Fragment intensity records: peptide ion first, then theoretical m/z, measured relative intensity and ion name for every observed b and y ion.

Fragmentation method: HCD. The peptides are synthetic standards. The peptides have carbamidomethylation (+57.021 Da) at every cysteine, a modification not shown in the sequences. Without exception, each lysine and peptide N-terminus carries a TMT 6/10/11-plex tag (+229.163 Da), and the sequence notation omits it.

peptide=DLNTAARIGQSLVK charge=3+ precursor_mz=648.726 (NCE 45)
345.197 100 b1
376.276 97 y1
458.281 29 b2
475.344 52 y2
486.277 10 b7²⁺
565.366 2 y8²⁺
571.330 5 b9²⁺
572.324 63 b3
588.428 19 y3
600.885 2 y9²⁺
635.359 9 b10²⁺
636.404 5 y10²⁺
673.372 56 b4
675.460 32 y4
678.875 17 b11²⁺
686.927 5 y11²⁺
735.417 12 b12²⁺
743.949 4 y12²⁺
744.409 54 b5
784.952 5 b13²⁺
800.491 21 y13²⁺
803.519 7 y5
815.446 30 b6
860.540 33 y6
973.624 14 y7
1084.631 3 b8
1269.711 2 b10
1356.743 3 b11
1469.827 3 b12

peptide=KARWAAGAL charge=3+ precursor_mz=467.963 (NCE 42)
132.102 100 y1
203.139 24 y2
294.218 8 b1²⁺
329.736 9 b2²⁺
407.787 30 b3²⁺
500.826 9 b4²⁺
536.345 20 b5²⁺
571.864 24 b6²⁺
600.374 37 b7²⁺
635.893 3 b8²⁺
658.465 3 b2
815.452 2 y8

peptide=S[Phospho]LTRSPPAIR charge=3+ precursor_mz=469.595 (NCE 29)
175.119 98 y1
277.176 28 y5²⁺
288.203 17 y2
320.692 7 y6²⁺
359.240 4 y3
384.204 66 b4²⁺
397.169 22 b1
398.743 42 y7²⁺
427.720 41 b5²⁺
449.267 30 y8²⁺
456.293 46 y4
476.247 10 b6²⁺
505.809 66 y9²⁺
553.346 100 y5
560.292 80 b8²⁺
616.834 32 b9²⁺
640.378 82 y6

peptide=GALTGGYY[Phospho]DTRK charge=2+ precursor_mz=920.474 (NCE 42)
287.192 36 b1
358.229 78 b2
376.276 95 y1
471.313 41 b3
532.377 5 y2
572.361 22 b4
629.382 10 b5
633.424 100 y3
686.403 15 b6
741.863 11 y10²⁺
849.467 13 b7
1207.523 13 b9
1268.587 6 y8

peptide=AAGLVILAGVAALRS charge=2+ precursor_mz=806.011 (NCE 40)
262.151 12 y2
301.207 91 b1
372.244 44 b2
375.235 10 y3
429.266 64 b3
446.272 11 y4
542.350 88 b4
616.378 8 y6
641.418 100 b5
673.399 20 y7
744.436 21 y8
753.490 20 b14²⁺
754.502 87 b6
857.520 32 y9
867.586 19 b7
938.624 19 b8
970.604 32 y10
995.645 20 b9
1069.673 24 y11
1182.757 9 y12
1239.778 20 y13
1310.815 27 y14

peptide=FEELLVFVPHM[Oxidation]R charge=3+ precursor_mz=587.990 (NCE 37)
175.119 6 y1
230.110 4 y3²⁺
278.637 25 y4²⁺
322.154 2 y2
328.171 2 y5²⁺
377.239 4 b1
459.213 6 y3
506.281 10 b2
556.266 59 y4
635.324 62 b3
655.334 10 y5
748.408 100 b4
802.403 19 y6
861.492 88 b5
901.471 5 y7
960.560 40 b6
1107.629 8 b7

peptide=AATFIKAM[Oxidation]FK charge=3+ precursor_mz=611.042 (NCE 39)
301.207 78 b1
372.244 60 b2
376.276 54 y1
473.292 51 b3
523.344 52 y2
545.855 83 b6²⁺
549.841 4 y5²⁺
581.373 58 b7²⁺
606.383 100 y6²⁺
620.361 57 b4
654.891 5 b8²⁺
679.917 3 y7²⁺
730.441 7 y8²⁺
733.445 36 b5
741.417 10 y4
765.960 8 y9²⁺

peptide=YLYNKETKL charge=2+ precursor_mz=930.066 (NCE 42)
393.234 100 b1
489.360 24 y2
506.318 58 b2
590.407 29 y3
595.879 3 y6²⁺
635.366 5 b6²⁺
669.381 28 b3
677.411 6 y7²⁺
719.450 15 y4
733.953 3 y8²⁺
783.424 24 b4
1076.708 11 y5
1140.682 14 b5
1190.751 12 y6
1269.724 12 b6
1353.814 14 y7
1466.898 6 y8

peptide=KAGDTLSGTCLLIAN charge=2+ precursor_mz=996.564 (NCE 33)
133.061 3 y1
204.098 4 y2
317.182 1 y3
566.342 5 b7²⁺
587.428 4 b1
594.853 3 b8²⁺
645.377 12 b9²⁺
703.381 4 y6
725.392 75 b10²⁺
781.934 100 b11²⁺
830.514 7 b4
838.476 68 b12²⁺
895.018 10 b13²⁺
930.537 3 b14²⁺
931.561 2 b5
1044.645 3 b6
1131.677 2 b7
1188.699 2 b8
1289.747 2 b9
1449.777 1 b10
1562.861 1 b11

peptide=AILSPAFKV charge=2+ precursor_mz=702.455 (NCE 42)
301.207 100 b1
395.755 1 y5²⁺
414.291 78 b2
475.344 24 y2
527.375 51 b3
614.407 40 b4
622.413 21 y3
643.915 4 b8²⁺
782.497 10 b6
790.502 49 y5
877.534 24 y6
929.566 5 b7
990.619 12 y7
1103.703 5 y8